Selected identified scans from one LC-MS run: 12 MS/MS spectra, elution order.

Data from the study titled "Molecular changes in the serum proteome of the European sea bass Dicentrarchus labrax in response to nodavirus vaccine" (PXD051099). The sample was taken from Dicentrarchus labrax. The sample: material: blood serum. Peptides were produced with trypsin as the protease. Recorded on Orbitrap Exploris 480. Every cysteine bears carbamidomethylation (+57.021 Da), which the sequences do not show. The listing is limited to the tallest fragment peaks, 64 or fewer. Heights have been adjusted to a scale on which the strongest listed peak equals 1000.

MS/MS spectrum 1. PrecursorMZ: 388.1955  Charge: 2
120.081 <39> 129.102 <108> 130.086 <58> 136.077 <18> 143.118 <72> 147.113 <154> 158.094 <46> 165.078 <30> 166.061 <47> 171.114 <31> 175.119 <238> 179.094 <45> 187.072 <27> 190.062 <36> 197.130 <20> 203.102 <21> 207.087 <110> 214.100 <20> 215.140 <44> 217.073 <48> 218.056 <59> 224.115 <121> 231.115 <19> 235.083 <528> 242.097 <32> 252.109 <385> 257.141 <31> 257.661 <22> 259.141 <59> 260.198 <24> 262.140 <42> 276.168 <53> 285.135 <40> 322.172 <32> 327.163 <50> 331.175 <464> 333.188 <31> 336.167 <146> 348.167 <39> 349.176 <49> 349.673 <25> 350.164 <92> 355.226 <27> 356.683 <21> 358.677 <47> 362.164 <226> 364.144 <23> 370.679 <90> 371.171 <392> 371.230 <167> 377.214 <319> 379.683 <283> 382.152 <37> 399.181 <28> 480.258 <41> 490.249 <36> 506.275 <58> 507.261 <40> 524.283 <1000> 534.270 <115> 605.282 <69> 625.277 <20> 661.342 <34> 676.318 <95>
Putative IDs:
1. VADVEDK	0.90
PTMs: none
Molecular formula: C32H54N8O14
From protein: B30.2/SPRY domain-containing protein (si:ch211-14a17.10, A0A8P4GA14)
Residues: 1386-1392
Assignments: 129.102 y1-H2O+; 130.086 y1-NH3+; 143.118 a2+; 147.113 y1+; 171.114 b2+; 262.140 y2+; 379.683 p-NH3++; 490.249 y4+; 605.282 y5+; 676.318 y6+

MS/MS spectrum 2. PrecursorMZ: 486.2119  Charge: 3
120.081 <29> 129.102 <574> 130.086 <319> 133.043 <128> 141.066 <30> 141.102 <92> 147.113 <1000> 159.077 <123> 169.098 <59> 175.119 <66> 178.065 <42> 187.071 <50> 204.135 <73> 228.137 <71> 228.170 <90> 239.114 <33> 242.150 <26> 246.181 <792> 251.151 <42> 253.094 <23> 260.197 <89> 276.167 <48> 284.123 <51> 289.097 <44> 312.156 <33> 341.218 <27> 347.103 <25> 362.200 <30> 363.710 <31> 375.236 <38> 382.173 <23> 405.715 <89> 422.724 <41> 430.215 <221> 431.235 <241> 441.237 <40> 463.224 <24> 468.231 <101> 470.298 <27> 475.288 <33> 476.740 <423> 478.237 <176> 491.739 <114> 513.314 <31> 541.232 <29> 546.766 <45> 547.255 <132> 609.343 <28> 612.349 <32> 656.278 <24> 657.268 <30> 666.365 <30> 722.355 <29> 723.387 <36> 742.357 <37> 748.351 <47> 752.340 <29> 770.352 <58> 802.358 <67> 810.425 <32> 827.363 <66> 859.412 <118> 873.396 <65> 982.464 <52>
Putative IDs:
1. DACQGDSGGPHVTR	0.90
PTMs: only the fixed ones
Molecular formula: C56H89N21O23S
Assignments: 133.043 Imm-C(cam); 159.077 a2+; 175.119 y1+; 187.071 b2+; 276.167 y2+; 347.103 b3+; 362.200 y7++; 375.236 y3+; 405.715 y8++; 463.224 y9++; 491.739 y10++; 546.766 y11-H2O++; 547.255 y11-NH3++; 609.343 y5+; 666.365 y6+; 723.387 y7+; 810.425 y8+; 982.464 y10+

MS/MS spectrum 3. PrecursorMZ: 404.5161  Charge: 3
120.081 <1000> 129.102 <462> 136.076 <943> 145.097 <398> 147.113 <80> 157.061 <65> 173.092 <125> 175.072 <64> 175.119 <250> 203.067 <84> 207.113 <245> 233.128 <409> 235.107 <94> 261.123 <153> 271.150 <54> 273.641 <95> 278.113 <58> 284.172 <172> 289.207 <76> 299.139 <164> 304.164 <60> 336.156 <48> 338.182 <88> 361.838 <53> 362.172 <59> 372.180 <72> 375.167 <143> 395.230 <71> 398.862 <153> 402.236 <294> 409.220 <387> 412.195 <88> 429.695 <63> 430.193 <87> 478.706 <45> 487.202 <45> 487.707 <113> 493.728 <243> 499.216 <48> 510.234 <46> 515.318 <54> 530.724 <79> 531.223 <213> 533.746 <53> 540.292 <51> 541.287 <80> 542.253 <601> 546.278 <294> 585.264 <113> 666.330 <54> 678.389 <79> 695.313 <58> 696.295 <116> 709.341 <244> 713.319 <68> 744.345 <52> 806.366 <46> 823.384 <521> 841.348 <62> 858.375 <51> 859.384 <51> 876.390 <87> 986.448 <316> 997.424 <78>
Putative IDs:
1. TAYYQDADHK	0.99
PTMs: none
Molecular formula: C53H74N14O19
Assignments: 129.102 y1-H2O+; 136.076 Imm-Y; 145.097 a2+; 147.113 y1+; 173.092 b2+; 284.172 y2+; 336.156 b3+; 429.695 y7-H2O++; 499.216 b4+; 585.264 y5+; 695.313 y6-H2O+; 696.295 y6-NH3+; 713.319 y6+; 858.375 y7-H2O+; 859.384 y7-H2O+ M+1; 876.390 y7+
Probable co-eluting peptide: KPYNYHAYR/3 at m/z 404.54, with 175.119 y1+; 338.182 y2+; 409.220 y3+; 546.278 y4+; 666.330 b5+; 709.341 y5+; 823.384 y6+; 986.448 y7+

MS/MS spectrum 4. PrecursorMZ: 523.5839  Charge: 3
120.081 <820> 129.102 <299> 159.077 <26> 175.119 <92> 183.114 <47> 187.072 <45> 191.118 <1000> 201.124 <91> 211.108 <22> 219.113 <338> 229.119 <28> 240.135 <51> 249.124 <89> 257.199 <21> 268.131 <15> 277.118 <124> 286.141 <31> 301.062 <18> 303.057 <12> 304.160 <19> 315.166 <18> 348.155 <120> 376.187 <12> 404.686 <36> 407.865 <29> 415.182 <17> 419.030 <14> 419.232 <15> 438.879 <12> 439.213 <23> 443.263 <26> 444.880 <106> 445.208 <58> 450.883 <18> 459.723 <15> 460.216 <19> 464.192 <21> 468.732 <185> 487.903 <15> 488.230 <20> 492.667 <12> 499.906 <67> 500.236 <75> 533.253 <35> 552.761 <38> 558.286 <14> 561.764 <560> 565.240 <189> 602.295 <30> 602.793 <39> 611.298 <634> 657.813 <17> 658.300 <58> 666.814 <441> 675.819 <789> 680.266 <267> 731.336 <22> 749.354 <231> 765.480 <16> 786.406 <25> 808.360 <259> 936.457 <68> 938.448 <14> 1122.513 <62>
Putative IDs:
1. AFEVGEKKDTCER	0.99
PTMs: only the fixed ones
Molecular formula: C65H105N19O24S
From protein: Integrin beta (LOC127368572, A0A8P4KA38)
Residues: 658-670
Assignments: 120.081 Imm-F; 159.077 int(GE-CO); 175.119 y1+; 187.072 int(GE); 191.118 a2+; 201.124 int(EV-CO); 211.108 int(EV-H2O); 219.113 b2+; 229.119 int(EV); 249.124 int(FE-CO); 257.199 int(KK); 268.131 int(EVG-H2O); 277.118 int(FE); 286.141 int(EVG); 304.160 y2+; 315.166 int(GEK); 348.155 b3+; 376.187 int(FEV); 404.686 y6++; 407.865 y10+++; 415.182 int(EVGE); 443.263 int(GEKK); 450.883 y11+++; 459.723 y7-H2O++; 460.216 y7-NH3++; 464.192 y3+; 468.732 y7++; 499.906 y12+++; 500.236 y12+++ M+1; 533.253 y8++; 552.761 y9-H2O++; 561.764 y9++; 565.240 y4+; 602.295 y10-H2O++; 602.793 y10-H2O++ M+1; 611.298 y10++; 666.814 y11-H2O++; 675.819 y11++; 680.266 y5+; 749.354 y12++; 808.360 y6+; 936.457 y7+; 1122.513 y9+

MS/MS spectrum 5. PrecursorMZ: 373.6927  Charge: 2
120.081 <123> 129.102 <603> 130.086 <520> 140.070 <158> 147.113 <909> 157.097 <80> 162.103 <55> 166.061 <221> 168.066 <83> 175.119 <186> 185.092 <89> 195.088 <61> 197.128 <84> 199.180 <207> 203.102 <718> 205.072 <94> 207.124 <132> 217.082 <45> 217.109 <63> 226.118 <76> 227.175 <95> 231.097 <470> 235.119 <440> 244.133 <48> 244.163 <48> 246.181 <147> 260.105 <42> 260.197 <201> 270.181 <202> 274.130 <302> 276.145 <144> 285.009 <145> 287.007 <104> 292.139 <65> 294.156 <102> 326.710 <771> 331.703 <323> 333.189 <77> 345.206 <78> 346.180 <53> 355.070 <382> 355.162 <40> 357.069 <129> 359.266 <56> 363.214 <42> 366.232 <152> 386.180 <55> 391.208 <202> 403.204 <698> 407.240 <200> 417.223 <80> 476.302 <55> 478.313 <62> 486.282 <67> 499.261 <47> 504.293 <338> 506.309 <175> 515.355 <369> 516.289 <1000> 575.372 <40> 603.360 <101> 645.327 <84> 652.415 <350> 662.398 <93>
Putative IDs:
1. TEIGGNR	0.99
PTMs: none
Molecular formula: C29H51N11O12
Assignments: 175.119 y1+; 203.102 a2+; 231.097 b2+; 346.180 y3+; 386.180 y4-NH3+; 403.204 y4+; 499.261 y5-NH3+; 516.289 y5+; 645.327 y6+

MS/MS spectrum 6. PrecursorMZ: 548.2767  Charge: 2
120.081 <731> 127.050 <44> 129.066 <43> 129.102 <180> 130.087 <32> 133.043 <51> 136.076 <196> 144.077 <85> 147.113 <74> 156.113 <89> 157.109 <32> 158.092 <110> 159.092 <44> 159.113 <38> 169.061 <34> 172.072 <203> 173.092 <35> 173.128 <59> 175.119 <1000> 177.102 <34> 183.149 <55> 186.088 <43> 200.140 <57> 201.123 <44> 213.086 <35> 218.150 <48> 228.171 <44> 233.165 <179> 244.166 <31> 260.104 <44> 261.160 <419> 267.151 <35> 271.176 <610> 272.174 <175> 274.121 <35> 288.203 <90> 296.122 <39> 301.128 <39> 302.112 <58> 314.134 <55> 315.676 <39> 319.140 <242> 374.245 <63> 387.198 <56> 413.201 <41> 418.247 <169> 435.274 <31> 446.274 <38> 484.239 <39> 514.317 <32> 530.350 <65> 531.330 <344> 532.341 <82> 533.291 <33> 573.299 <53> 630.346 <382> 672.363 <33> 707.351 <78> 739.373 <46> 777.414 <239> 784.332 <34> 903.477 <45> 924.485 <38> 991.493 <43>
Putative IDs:
1. NGFFPDTVAK	0.99
PTMs: none
Molecular formula: C51H74N12O15
From protein: Vitellogenin domain-containing protein (pum2, A0A8C4GTF6)
Residues: 669-678
Assignments: 120.081 Imm-F; 129.102 y1-H2O+; 130.087 y1-NH3+; 144.077 a2+; 147.113 y1+; 172.072 b2+; 200.140 y2-H2O+; 201.123 y2-NH3+; 218.150 y2+; 267.151 y5++; 296.122 int(PDT-H2O); 301.128 b3-H2O+; 302.112 b3-NH3+; 314.134 int(PDT); 315.676 y6++; 319.140 b3+; 413.201 int(PDTV); 484.239 int(PDTVA); 533.291 y5+; 630.346 y6+; 777.414 y7+; 924.485 y8+

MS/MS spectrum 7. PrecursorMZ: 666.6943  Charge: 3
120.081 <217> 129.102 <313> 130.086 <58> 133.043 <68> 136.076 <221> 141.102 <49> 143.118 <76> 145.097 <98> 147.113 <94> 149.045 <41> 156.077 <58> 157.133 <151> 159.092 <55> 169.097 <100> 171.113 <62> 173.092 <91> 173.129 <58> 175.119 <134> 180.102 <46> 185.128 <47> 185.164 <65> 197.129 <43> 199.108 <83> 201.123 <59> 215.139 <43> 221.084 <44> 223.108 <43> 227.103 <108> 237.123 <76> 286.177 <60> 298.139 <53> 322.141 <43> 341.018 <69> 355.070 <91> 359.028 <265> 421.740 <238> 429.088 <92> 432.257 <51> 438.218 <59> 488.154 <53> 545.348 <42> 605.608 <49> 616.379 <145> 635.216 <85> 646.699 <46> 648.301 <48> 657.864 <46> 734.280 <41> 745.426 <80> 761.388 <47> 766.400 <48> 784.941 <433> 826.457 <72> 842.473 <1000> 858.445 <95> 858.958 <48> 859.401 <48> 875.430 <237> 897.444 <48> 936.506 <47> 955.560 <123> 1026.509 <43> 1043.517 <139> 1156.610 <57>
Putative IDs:
1. GMKTETLNPAIPEALAVSR	0.99
PTMs: none
Molecular formula: C86H148N24O28S
From protein: Vitellogenin domain-containing protein (apobb.1, A0A8C4GX89)
Residues: 341-359
Assignments: 175.119 y1+; 298.139 int(PEA); 421.740 y8++; 432.257 y4+; 438.218 b8++; 545.348 y5+; 616.379 y6+; 648.301 b6+; 745.426 y7+; 761.388 b7+; 842.473 y8+; 875.430 b8+; 955.560 y9+; 1043.517 b10+; 1156.610 b11+

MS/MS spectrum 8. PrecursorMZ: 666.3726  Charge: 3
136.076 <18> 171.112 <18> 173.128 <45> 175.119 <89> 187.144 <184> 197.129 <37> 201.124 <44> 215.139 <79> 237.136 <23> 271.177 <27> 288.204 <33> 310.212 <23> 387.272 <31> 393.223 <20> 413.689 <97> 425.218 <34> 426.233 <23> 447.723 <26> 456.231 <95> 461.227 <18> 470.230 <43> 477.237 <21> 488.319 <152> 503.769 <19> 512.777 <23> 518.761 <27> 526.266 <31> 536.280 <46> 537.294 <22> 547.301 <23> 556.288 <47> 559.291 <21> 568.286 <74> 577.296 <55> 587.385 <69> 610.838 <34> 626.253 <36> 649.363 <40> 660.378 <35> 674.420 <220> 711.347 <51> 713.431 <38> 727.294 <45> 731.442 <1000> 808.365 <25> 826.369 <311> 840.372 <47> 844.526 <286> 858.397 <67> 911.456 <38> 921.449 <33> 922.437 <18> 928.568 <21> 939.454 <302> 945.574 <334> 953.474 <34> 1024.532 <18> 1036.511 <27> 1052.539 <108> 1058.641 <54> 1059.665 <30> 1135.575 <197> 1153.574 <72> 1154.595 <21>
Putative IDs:
1. VTSHTGQDLLTIGSVTVIR	0.99
PTMs: none
Molecular formula: C86H149N25O29
From protein: Inter-alpha-trypsin inhibitor heavy chain 3b, tandem duplicate 1 (LOC127372346, A0A8P4KPX1)
Residues: 791-809
Assignments: 171.112 int(IG); 173.128 a2+; 175.119 y1+; 187.144 int(LT-CO); 197.129 int(LT-H2O); 201.124 b2+; 215.139 int(LT); 271.177 y2-NH3+; 288.204 y2+; 387.272 y3+; 413.689 b8++; 425.218 b4+; 461.227 b9-H2O++; 470.230 b9++; 488.319 y4+; 526.266 b5+; 568.286 b11-H2O++; 577.296 b11++; 587.385 y5+; 660.378 p-H2O+++; 674.420 y6+; 711.347 b7+; 713.431 y7-H2O+; 731.442 y7+; 808.365 b8-H2O+; 826.369 b8+; 844.526 y8+; 911.456 a9+; 921.449 b9-H2O+; 922.437 b9-NH3+; 939.454 b9+; 945.574 y9+; 1052.539 b10+; 1135.575 b11-H2O+; 1153.574 b11+

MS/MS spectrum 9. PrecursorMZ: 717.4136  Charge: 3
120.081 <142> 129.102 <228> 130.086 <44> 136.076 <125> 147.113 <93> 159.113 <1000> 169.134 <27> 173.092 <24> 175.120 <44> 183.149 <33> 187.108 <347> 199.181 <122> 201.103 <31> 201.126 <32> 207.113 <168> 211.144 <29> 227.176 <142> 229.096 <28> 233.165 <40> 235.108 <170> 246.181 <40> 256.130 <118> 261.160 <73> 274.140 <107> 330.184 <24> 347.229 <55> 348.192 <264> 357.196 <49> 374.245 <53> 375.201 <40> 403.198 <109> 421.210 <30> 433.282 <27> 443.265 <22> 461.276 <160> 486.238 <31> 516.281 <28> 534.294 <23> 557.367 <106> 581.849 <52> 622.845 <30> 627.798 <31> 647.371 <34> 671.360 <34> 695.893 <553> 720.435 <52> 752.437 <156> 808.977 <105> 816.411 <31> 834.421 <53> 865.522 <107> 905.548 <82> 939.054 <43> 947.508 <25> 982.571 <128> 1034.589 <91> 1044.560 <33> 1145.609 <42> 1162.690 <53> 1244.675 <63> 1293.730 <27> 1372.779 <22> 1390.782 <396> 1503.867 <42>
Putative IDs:
1. SVSFIIIPMKEGKYPITVK	0.99
PTMs: none
Molecular formula: C102H168N22O26S
From protein: Complement C3 (LOC127354389, A0A8C4HN87)
Residues: 879-897
Assignments: 120.081 Imm-F; 129.102 y1-H2O+; 130.086 y1-NH3+; 136.076 Imm-Y; 147.113 y1+; 159.113 a2+; 183.149 int(IP-CO); 187.108 b2+; 199.181 int(II-CO); 207.113 int(SF-CO); 211.144 int(IP); 227.176 int(II); 233.165 int(FI-CO); 235.108 int(SF); 246.181 y2+; 256.130 b3-H2O+; 261.160 int(FI); 274.140 b3+; 330.184 int(SFI-H2O); 347.229 y3+; 348.192 int(SFI); 357.196 int(PMK); 374.245 int(FII); 403.198 b4-H2O+; 421.210 b4+; 443.265 int(KEGK); 461.276 int(SFII); 486.238 int(PMKE); 516.281 b5-H2O+; 534.294 b5+; 557.367 y5+; 581.849 y10++; 671.360 int(PMKEGK); 695.893 y12++; 720.435 y6+; 752.437 y13++; 808.977 y14++; 865.522 y15++; 905.548 y8+; 939.054 y16++; 982.571 y17++; 1034.589 y9+; 1162.690 y10+; 1293.730 y11+; 1372.779 y12-H2O+; 1390.782 y12+; 1503.867 y13+

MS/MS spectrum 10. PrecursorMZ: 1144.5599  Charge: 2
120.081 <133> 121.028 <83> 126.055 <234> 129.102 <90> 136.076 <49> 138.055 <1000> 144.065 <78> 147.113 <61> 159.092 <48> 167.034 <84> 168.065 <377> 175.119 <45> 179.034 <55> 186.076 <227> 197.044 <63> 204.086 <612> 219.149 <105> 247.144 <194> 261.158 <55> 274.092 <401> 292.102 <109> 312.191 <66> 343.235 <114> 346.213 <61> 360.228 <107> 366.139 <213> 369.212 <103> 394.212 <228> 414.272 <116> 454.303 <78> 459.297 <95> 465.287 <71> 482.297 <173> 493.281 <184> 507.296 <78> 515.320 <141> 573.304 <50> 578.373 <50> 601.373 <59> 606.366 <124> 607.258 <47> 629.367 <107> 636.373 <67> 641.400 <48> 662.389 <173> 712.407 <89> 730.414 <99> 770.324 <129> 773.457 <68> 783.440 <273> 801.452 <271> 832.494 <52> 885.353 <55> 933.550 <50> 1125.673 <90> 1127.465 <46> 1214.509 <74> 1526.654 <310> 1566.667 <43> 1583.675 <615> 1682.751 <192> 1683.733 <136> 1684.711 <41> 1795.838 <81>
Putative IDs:
1. FVFVLVGPSQSEIDYSQCGR	0.99
PTMs: only the fixed ones
Molecular formula: C102H154N26O32S
Assignments: 120.081 Imm-F; 136.076 Imm-Y; 175.119 y1+; 219.149 a2+; 247.144 b2+; 346.213 int(VFV); 360.228 int(FVL); 394.212 b3+; 459.297 int(VFVL); 465.287 a4+; 493.281 b4+; 578.373 a5+; 606.366 b5+; 607.258 y5+; 770.324 y6+; 885.353 y7+; 1127.465 y9+; 1214.509 y10+; 1526.654 y13+; 1566.667 y14-NH3+; 1583.675 y14+; 1682.751 y15+; 1795.838 y16+

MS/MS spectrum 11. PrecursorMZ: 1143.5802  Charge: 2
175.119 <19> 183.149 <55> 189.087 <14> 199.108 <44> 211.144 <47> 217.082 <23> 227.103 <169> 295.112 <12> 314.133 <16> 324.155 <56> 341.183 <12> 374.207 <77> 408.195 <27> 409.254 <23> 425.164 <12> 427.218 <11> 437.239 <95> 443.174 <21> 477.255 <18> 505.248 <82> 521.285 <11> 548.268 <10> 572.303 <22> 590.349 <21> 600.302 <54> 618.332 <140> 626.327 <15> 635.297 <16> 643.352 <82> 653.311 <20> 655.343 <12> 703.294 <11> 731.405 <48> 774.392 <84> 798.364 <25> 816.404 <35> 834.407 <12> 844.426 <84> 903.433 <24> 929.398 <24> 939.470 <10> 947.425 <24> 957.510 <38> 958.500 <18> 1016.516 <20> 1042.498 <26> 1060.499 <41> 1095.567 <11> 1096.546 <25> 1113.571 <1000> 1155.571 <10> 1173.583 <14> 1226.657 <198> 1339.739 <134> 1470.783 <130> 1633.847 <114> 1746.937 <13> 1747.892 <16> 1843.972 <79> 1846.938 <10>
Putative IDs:
1. SEPEPIYMLIPLEMPSANVR	0.99
PTMs: none
Molecular formula: C102H164N24O31S2
From protein: Complement component C9 (A0A8C4F532)
Residues: 523-542
Assignments: 175.119 y1+; 183.149 int(PI-CO); 189.087 a2+; 199.108 int(EP-CO); 211.144 int(PI); 217.082 b2+; 227.103 int(EP); 295.112 int(YM); 314.133 b3+; 324.155 int(PEP); 374.207 int(PIY); 408.195 int(IYM); 425.164 b4-H2O+; 437.239 int(PEPI); 443.174 b4+; 505.248 int(PIYM); 600.302 int(PEPIY); 618.332 int(PIYML); 626.327 y6-NH3+; 635.297 b6-H2O+; 643.352 y6+; 653.311 b6+; 774.392 y7+; 798.364 b7-H2O+; 903.433 y8+; 929.398 b8-H2O+; 947.425 b8+; 1016.516 y9+; 1042.498 b9-H2O+; 1060.499 b9+; 1095.567 y10-H2O+; 1096.546 y10-NH3+; 1113.571 y10+; 1155.571 b10-H2O+; 1173.583 b10+; 1226.657 y11+; 1339.739 y12+; 1470.783 y13+; 1633.847 y14+; 1746.937 y15+; 1843.972 y16+

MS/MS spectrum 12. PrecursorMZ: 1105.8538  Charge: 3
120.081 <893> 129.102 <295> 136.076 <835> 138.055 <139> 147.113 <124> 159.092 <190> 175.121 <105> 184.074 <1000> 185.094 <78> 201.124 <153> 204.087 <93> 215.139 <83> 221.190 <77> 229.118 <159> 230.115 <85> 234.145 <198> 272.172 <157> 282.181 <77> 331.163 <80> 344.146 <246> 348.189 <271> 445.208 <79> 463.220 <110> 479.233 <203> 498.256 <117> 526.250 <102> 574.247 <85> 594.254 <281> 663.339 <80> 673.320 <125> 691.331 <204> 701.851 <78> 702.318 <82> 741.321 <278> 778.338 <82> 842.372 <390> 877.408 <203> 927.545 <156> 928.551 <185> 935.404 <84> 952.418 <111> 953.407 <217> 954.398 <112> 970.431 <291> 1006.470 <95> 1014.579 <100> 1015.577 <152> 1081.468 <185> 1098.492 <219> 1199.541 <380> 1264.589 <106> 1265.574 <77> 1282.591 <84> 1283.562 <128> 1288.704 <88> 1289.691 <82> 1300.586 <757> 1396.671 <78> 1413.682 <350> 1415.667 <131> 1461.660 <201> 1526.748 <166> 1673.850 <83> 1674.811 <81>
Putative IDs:
1. VEDFSLWEDTGLSYFLITTQQTFDMNSK	0.99
PTMs: none
Molecular formula: C150H219N33O50S
From protein: Vitellogenin domain-containing protein (pum2, A0A8C4GTF6)
Residues: 2592-2619
Assignments: 120.081 Imm-F; 129.102 y1-H2O+; 136.076 Imm-Y; 147.113 y1+; 159.092 Imm-W; 201.124 a2+; 215.139 int(IT); 229.118 b2+; 230.115 int(TQ); 234.145 y2+; 331.163 y3-NH3+; 344.146 b3+; 348.189 y3+; 463.220 int(DFSL); 479.233 y4+; 594.254 y5+; 663.339 a6+; 673.320 b6-H2O+; 691.331 b6+; 741.321 y6+; 842.372 y7+; 877.408 b7+; 952.418 y8-H2O+; 953.407 y8-NH3+; 970.431 y8+; 1081.468 y9-NH3+; 1098.492 y9+; 1199.541 y10+; 1283.562 y11-NH3+; 1300.586 y11+; 1413.682 y12+; 1461.660 b13-H2O+; 1526.748 y13+